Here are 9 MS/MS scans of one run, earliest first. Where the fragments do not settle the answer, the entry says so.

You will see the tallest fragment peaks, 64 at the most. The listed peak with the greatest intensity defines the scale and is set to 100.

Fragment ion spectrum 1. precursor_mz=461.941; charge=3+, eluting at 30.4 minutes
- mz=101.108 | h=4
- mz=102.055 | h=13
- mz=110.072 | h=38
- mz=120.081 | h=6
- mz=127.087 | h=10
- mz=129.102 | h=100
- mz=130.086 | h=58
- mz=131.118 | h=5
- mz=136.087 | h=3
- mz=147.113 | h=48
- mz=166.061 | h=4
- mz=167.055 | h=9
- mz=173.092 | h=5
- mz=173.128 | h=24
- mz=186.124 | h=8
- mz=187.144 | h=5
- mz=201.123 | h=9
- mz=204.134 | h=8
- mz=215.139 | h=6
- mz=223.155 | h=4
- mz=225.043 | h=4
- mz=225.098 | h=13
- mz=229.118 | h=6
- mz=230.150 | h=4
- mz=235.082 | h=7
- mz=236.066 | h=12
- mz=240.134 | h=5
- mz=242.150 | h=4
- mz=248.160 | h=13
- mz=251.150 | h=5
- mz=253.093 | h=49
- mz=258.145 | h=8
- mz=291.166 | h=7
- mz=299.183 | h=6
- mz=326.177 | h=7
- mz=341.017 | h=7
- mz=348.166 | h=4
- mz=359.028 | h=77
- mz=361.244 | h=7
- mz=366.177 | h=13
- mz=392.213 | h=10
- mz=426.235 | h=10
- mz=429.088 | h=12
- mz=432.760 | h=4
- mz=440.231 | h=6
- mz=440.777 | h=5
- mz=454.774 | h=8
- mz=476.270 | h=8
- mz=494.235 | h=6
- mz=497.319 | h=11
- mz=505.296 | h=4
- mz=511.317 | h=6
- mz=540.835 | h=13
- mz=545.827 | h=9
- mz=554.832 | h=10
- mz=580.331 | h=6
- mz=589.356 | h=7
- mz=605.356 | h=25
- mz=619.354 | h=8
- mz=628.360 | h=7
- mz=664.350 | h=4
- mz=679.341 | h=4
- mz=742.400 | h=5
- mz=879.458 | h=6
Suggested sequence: [Carbamidomethyl]-RLNRPLTLSEK
Estimated confidence: low, 60%
Close rivals: nothing close
Peak identities:
129.10 → y1-H2O
130.09 → y1-NH3
147.11 → y1
102.06 → Imm-E
554.83 → b9(2+)
545.83 → b9-H2O(2+)
619.35 → b10(2+)
258.15 → y2-H2O
454.77 → b7(2+)
476.27 → y4
580.33 → b4-NH3
299.18 → b4(2+)
511.32 → b8(2+)
173.09 → y3-H2O(2+)
101.11 → Imm-K

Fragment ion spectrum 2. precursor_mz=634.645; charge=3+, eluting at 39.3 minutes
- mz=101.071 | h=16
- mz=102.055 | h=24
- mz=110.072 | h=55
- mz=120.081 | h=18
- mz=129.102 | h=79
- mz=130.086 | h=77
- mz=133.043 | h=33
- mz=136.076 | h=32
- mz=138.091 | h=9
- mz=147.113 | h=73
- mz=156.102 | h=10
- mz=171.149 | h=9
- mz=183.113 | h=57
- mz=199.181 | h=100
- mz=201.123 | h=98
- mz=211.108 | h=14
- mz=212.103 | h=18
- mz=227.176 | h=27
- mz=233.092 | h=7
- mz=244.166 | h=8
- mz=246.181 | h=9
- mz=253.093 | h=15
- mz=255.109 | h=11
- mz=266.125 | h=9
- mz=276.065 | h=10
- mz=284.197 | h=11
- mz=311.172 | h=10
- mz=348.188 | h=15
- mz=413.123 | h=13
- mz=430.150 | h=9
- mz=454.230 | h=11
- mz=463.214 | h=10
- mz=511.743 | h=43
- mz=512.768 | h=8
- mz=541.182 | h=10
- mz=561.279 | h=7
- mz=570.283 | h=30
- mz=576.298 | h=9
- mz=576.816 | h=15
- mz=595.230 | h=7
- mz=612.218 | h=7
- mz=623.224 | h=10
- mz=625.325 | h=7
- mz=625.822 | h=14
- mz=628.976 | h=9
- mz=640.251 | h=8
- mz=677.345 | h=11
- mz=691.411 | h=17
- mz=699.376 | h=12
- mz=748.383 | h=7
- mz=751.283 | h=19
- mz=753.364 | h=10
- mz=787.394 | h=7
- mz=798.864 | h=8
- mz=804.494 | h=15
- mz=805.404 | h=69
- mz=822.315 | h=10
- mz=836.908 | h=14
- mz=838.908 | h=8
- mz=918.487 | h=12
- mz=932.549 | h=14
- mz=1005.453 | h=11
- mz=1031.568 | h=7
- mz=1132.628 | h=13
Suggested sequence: EVC[Carbamidomethyl]DHQAEQLSRTSLK as its M+1 isotope
Estimated confidence: fairly high, 90%
Close rivals: nothing close
From protein: Cytospin-B (Specc1, Q5SXY1)
Peak identities:
201.12 → a2
129.10 → y1-H2O
130.09 → y1-NH3
147.11 → y1
110.07 → Imm-H
133.04 → Imm-C(cam)
102.06 → a1
751.28 → b6-H2O
691.41 → y6
101.07 → Imm-Q
804.49 → y7
932.55 → y8
211.11 → b2-H2O
836.91 → y14(2+)
1132.63 → y10
413.12 → internal-C[Carbamidomethyl]DH
699.38 → y12(2+)
623.22 → b5-H2O
822.32 → b7-H2O
541.18 → internal-C[Carbamidomethyl]DHQ
748.38 → y13-NH3(2+)

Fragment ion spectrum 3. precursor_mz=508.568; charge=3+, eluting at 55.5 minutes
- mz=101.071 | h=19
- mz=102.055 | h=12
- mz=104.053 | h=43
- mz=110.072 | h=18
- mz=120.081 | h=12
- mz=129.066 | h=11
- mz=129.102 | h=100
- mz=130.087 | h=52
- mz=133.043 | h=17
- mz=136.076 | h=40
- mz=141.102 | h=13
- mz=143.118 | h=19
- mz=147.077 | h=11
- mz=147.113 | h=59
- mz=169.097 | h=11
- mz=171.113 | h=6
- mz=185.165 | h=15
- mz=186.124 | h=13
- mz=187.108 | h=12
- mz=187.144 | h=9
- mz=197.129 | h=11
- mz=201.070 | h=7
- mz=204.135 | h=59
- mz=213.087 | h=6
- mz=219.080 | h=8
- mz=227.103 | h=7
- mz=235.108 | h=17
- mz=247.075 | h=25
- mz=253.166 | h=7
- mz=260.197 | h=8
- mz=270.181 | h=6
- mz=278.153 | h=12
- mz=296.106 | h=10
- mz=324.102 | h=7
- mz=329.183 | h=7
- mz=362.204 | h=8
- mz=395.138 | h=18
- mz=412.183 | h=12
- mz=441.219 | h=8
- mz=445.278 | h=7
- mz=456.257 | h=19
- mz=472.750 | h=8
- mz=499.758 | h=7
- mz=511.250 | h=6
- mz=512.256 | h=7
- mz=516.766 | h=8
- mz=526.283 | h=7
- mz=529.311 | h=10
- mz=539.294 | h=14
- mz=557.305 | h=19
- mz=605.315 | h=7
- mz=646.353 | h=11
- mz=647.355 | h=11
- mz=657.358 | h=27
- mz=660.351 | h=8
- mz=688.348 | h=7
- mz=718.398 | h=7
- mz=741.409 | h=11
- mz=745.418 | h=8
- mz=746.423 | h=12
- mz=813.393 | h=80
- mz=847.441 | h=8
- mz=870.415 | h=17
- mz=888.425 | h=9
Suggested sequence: RVAETMC[Carbamidomethyl]YAYMK as its M+1 isotope
Estimated confidence: high, 99%
Close rivals: nothing close
From protein: UDP-glucuronic acid decarboxylase 1 (Uxs1, Q91XL3)
Peak identities:
129.10 → y1-H2O
147.11 → y1
130.09 → y1-NH3
104.05 → Imm-M
136.08 → Imm-Y
557.31 → b5
456.26 → b4
395.14 → internal-C[Carbamidomethyl]YA
133.04 → Imm-C(cam)
539.29 → b5-H2O
278.15 → y2
102.06 → Imm-E
529.31 → a5
660.35 → a6
441.22 → y3
688.35 → b6
512.26 → y4

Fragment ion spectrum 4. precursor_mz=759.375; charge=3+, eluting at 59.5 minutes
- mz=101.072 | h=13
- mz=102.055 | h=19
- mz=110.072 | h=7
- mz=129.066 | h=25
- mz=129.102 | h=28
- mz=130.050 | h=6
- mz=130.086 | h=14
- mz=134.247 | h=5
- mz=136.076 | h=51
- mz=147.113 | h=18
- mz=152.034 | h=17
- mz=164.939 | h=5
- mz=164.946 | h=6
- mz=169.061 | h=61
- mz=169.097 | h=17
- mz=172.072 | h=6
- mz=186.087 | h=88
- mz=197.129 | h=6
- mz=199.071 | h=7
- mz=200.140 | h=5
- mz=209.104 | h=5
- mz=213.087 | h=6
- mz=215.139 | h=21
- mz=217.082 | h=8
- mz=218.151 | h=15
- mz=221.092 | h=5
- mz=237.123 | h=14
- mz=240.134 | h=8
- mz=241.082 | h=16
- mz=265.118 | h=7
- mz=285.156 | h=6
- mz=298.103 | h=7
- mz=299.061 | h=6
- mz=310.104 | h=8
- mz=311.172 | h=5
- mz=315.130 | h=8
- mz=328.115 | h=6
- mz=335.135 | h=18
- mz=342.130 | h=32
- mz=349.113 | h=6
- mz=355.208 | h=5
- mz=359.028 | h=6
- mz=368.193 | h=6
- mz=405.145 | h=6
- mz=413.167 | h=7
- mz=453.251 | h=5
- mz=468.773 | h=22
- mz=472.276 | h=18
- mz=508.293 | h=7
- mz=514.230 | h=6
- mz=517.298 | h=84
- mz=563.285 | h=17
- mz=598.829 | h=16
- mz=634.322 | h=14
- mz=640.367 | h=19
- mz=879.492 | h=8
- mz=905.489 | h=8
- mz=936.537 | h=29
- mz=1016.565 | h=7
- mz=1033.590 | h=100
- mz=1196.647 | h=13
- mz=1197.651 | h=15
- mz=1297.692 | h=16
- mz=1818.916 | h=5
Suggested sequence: GQESEYGNITYPPAVRSAHAK as its M+1 isotope
Estimated confidence: fairly high, 90%
Close rivals: nothing close
From protein: Tyrosine-protein phosphatase non-receptor type 6 (Ptpn6, P29351)
Peak identities:
1033.59 → y10
186.09 → b2
517.30 → y10(2+)
169.06 → b2-NH3
136.08 → Imm-Y
936.54 → y9
129.10 → y1-H2O
468.77 → y9(2+)
215.14 → internal-IT
102.06 → Imm-E
335.14 → internal-YGN
147.11 → y1
169.10 → internal-PA
1297.69 → y12
598.83 → y11(2+)
1197.65 → y11 13C
218.15 → y2
237.12 → internal-TY-CO
130.09 → y1-NH3
1196.65 → y11
101.07 → Imm-Q
315.13 → b3
217.08 → internal-ES
110.07 → Imm-H
1016.57 → y10-NH3
508.29 → y10-H2O(2+)
298.10 → b3-NH3
199.07 → internal-ES-H2O
265.12 → internal-TY
197.13 → internal-IT-H2O
172.07 → internal-GN
285.16 → internal-GNI
221.09 → internal-YG
355.21 → y3
200.14 → y2-H2O
209.10 → internal-AH

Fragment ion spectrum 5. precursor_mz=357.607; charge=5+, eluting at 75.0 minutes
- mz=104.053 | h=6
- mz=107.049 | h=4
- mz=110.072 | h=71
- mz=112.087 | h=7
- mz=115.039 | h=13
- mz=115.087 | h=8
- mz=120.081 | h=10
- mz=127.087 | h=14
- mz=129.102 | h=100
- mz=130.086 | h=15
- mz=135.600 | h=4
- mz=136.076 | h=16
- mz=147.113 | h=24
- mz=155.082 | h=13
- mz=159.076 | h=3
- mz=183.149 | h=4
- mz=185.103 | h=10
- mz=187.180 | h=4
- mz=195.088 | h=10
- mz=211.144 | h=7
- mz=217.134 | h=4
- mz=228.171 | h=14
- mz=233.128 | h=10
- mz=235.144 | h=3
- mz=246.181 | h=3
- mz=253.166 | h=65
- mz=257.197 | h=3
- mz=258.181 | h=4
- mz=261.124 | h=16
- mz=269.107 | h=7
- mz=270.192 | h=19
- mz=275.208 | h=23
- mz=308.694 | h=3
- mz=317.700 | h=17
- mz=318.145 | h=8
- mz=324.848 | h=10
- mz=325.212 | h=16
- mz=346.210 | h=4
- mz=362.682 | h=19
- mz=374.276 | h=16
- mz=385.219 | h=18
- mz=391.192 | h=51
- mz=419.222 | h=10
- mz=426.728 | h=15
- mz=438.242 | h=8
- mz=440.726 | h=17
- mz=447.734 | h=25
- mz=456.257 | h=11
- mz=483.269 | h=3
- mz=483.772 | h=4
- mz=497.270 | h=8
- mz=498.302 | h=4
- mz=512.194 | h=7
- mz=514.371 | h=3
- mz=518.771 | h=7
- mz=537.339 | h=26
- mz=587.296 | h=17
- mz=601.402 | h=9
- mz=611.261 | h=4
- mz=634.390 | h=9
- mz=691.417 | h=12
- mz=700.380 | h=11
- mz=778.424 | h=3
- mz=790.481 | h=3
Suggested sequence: IRIDAMHGVVGPYVKK as its M+1 isotope
Estimated confidence: high, 99%
Close rivals: nothing close
From protein: Phosphoglucomutase-1 (Pgm1, Q9D0F9)
Peak identities:
129.10 → y1-H2O
110.07 → Imm-H
253.17 → b2-NH3
537.34 → y4
447.73 → b8(2+)
147.11 → y1
275.21 → y2
270.19 → b2
385.22 → internal-RID
317.70 → y5(2+)
374.28 → y3
136.08 → Imm-Y
261.12 → internal-PY
130.09 → y1-NH3
228.17 → internal-VK
127.09 → b2-NH3(2+)
155.08 → internal-GP
691.42 → y6
456.26 → internal-RIDA
700.38 → b6
233.13 → internal-PY-CO
419.22 → b7(2+)
195.09 → internal-HG
634.39 → y5
497.27 → b9(2+)
318.15 → internal-GPY
269.11 → internal-MH
112.09 → Imm-R-NH3
104.05 → Imm-M
498.30 → b4
258.18 → y2-NH3
135.60 → b2(2+)
346.21 → y6(2+)
790.48 → y7
257.20 → y2-H2O

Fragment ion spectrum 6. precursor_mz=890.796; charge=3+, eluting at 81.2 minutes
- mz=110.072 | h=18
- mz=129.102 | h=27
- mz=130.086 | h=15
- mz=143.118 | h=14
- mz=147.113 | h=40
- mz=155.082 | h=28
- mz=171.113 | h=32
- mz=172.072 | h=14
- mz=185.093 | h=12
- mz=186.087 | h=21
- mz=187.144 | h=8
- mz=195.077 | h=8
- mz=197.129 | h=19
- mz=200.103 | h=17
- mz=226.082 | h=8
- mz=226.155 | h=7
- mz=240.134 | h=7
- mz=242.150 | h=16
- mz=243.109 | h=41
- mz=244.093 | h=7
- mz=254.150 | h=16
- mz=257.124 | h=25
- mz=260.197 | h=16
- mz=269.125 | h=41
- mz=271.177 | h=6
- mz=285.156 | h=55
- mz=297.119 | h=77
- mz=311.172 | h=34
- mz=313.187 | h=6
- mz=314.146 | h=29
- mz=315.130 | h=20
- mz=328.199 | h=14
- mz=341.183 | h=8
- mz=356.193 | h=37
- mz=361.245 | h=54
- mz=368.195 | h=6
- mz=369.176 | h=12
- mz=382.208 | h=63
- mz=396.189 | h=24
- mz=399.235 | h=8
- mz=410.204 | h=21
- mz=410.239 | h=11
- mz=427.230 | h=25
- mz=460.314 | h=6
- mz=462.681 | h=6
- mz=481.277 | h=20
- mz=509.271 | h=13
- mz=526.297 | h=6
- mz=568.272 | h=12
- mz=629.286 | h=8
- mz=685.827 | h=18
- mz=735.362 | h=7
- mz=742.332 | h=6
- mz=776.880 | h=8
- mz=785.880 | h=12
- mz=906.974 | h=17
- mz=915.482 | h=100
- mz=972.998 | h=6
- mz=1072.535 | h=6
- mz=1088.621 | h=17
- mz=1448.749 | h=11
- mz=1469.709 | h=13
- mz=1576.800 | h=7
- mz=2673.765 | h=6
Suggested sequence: LGNAAVAQDPGVQTSGDC[Carbamidomethyl]RAQLVTLK as its M+1 isotope
Estimated confidence: high, 99%
Close rivals: nothing close
From protein: Terminal uridylyltransferase 7 (Tut7, Q5BLK4)
Peak identities:
915.48 → y17(2+)
382.21 → internal-PGVQ
285.16 → b3
361.25 → y3
243.11 → internal-GNA
147.11 → y1
356.19 → b4
171.11 → b2
314.15 → internal-GNAA
129.10 → y1-H2O
257.12 → internal-NAA
427.23 → b5
410.20 → b5-NH3
315.13 → internal-AQD
906.97 → y17-NH3(2+)
1088.62 → y9
242.15 → internal-AAV
254.15 → internal-PGV
260.20 → y2
130.09 → y1-NH3
143.12 → a2
328.20 → a4
509.27 → b6-NH3
369.18 → internal-DPGV
1448.75 → y13
399.24 → a5
1576.80 → y14
1072.54 → y20(2+)
460.31 → y4
313.19 → internal-AQL
973.00 → y18(2+)
526.30 → b6

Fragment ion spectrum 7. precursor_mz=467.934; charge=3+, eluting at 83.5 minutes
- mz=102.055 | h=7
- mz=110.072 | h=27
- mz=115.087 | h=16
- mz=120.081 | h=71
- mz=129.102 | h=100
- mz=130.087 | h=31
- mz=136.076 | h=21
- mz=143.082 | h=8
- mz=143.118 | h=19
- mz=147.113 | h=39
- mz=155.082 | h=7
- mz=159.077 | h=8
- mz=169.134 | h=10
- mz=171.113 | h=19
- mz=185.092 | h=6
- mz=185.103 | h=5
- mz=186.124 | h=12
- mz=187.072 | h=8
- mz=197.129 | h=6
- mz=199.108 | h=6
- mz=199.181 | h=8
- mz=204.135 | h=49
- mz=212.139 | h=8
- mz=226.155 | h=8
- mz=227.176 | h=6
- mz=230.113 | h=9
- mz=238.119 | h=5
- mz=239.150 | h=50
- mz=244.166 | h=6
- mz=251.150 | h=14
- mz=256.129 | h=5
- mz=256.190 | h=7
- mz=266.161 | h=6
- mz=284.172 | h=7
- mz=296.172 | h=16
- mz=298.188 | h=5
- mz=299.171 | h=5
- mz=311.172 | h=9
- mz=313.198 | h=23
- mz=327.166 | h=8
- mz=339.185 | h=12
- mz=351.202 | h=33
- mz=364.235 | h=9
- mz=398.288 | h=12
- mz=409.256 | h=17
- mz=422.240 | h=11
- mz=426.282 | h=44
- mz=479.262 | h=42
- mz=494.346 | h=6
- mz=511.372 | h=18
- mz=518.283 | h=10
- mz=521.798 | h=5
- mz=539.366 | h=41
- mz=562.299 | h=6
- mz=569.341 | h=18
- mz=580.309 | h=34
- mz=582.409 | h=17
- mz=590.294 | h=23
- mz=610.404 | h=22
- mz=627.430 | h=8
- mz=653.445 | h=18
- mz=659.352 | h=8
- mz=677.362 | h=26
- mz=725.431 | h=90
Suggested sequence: [Carbamidomethyl]-VRLLADPTGAFGK
Estimated confidence: medium, 75%
Close rivals: nothing close
Peak identities:
129.10 → a1
725.43 → b6
120.08 → Imm-F
204.14 → y2
426.28 → b3
479.26 → y5
539.37 → b4
147.11 → y1
580.31 → y6
351.20 → y3
130.09 → y1-NH3
677.36 → y7
313.20 → b2
610.40 → b5
171.11 → internal-PT-CO
511.37 → a4
409.26 → b3-NH3
582.41 → a5
296.17 → b2-NH3
398.29 → a3
186.12 → y2-H2O
339.19 → y7(2+)
422.24 → y4
230.11 → internal-TGA
187.07 → internal-AD
199.18 → internal-LL-CO
327.17 → internal-PTGA
159.08 → internal-TG
659.35 → y7-H2O
199.11 → internal-PT
227.18 → internal-LL
562.30 → y6-H2O
238.12 → internal-PTG-H2O
256.13 → internal-PTG

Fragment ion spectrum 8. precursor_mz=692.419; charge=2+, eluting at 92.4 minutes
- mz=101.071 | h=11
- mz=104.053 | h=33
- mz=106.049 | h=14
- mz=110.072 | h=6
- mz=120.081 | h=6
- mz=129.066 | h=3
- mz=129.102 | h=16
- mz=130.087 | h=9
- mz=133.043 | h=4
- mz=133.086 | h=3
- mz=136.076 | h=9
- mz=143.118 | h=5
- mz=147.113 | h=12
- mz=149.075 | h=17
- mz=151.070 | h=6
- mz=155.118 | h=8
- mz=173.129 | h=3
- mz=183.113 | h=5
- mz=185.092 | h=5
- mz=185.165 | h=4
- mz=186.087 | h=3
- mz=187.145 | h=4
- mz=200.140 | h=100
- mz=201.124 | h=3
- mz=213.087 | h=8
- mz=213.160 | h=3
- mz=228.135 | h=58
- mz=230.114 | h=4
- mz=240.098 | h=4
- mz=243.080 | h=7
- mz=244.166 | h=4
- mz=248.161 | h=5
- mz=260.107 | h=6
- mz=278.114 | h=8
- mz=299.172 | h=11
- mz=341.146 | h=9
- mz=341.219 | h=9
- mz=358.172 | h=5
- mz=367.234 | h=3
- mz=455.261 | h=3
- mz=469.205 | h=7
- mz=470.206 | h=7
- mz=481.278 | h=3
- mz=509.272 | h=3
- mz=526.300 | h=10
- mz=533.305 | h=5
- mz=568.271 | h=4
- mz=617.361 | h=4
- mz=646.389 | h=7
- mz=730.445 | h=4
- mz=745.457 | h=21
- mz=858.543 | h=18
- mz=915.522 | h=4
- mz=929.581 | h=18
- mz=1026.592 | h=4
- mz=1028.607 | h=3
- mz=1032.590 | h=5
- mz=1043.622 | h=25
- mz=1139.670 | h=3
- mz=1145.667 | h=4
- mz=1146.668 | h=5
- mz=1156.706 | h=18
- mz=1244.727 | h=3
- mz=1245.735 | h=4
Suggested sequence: [Carbamidomethyl]-GLLNAIVIRETK
Estimated confidence: medium, 65%
Close rivals: nothing close
Peak identities:
200.14 → a2
228.14 → b2
1043.62 → y9
745.46 → y6
858.54 → y7
929.58 → y8
1156.71 → y10
129.10 → y1-H2O
147.11 → y1
299.17 → internal-LNA
526.30 → b5
341.22 → b3
130.09 → y1-NH3
646.39 → y5
533.31 → y4
248.16 → y2
1026.59 → y9-NH3
185.17 → internal-IV-CO
1139.67 → y10-NH3
455.26 → b4
509.27 → b5-NH3
186.09 → internal-NA
213.16 → internal-IV

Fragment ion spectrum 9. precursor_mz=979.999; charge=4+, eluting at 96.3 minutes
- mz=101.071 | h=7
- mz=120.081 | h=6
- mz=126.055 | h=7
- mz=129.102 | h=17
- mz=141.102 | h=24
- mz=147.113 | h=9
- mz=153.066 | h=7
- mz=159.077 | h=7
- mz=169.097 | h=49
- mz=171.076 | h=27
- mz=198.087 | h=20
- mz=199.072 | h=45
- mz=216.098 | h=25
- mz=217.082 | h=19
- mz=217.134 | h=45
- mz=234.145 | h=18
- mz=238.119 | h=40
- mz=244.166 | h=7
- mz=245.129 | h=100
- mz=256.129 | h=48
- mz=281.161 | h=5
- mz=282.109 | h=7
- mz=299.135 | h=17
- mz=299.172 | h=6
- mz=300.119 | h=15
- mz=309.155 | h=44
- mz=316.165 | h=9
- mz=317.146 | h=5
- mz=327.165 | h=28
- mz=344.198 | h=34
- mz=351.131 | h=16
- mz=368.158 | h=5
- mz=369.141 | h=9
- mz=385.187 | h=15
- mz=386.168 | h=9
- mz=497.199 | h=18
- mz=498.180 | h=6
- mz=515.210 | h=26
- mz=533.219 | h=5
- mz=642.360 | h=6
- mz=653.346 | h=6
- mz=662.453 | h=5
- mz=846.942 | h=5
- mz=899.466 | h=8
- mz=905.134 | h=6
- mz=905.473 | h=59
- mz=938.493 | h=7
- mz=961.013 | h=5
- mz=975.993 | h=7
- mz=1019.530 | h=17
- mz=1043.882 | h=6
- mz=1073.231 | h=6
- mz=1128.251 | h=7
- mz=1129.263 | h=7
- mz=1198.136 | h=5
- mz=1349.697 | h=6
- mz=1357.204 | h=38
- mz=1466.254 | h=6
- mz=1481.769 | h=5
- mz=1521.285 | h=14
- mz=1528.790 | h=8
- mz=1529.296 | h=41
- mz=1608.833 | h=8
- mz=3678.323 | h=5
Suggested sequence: QSTSEPASAPFVPFSGGGQRLGGPSASLRPLTSPSANSSK as its M+2 isotope
Estimated confidence: low, 60%
Close rivals: nothing close
Peak identities:
905.47 → y28(3+) 13C
256.13 → internal-PAS
199.07 → b2-NH3
1529.30 → y31(2+) 13C
238.12 → internal-PAS-H2O
1357.20 → y28(2+)
344.20 → internal-PFV
327.17 → internal-PASA
515.21 → b5-H2O
216.10 → b2
198.09 → b2-H2O
234.15 → y2
1019.53 → y31(3+)
129.10 → y1-H2O
299.14 → b3-H2O
300.12 → b3-NH3
386.17 → b4-H2O
316.17 → internal-APF
147.11 → y1
1528.79 → y31(2+)
101.07 → a1
1128.25 → y35(3+)
905.13 → y28(3+)
120.08 → Imm-F
317.15 → b3
533.22 → b5

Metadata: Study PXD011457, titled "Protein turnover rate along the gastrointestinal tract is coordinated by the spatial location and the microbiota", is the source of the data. Material from Mus musculus was analysed. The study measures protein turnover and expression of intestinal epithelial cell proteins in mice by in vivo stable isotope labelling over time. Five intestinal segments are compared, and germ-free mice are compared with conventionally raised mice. Sample details: fraction: SAX fraction pH 11. enzyme=trypsin. Fragmented by HCD.